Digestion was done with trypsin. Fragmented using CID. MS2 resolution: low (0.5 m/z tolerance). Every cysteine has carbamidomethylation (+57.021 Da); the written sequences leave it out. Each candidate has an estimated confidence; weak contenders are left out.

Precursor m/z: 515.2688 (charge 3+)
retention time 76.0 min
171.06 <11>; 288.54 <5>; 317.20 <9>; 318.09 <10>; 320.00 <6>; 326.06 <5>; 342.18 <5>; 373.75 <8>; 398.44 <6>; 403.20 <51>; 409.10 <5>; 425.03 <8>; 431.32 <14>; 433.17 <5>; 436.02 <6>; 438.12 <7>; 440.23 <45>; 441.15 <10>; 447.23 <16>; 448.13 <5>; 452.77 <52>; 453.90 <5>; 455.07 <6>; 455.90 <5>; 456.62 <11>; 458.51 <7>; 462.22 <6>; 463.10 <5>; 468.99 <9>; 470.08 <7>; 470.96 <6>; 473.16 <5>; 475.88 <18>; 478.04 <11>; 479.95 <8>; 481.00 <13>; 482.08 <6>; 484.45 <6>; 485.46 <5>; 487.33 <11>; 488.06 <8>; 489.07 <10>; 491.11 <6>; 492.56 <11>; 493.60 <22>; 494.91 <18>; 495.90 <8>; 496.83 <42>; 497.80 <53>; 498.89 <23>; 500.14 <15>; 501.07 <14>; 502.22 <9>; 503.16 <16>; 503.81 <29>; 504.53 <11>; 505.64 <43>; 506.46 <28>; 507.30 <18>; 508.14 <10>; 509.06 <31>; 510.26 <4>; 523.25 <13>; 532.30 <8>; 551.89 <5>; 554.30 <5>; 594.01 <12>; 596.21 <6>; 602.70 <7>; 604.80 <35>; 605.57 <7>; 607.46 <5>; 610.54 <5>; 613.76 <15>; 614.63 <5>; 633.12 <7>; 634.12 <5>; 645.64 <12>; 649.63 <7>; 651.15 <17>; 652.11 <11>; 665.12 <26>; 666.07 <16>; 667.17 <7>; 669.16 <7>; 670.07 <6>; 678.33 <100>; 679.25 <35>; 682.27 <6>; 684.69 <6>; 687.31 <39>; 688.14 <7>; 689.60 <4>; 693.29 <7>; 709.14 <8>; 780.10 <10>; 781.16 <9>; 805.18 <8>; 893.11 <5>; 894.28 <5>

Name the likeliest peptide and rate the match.
* GLFYALDLGGTNFR, 0.99

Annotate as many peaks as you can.
171.06 = b2+, 318.09 = b3+, 440.23 = y8++, 447.23 = b8++, 475.88 = b9++, 496.83 = y9++, 504.53 = b10++, 532.30 = y10++, 613.76 = y11++, 651.15 = y6+, 687.31 = y12++

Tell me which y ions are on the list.
y6, y8, y9, y10, y11 and y12.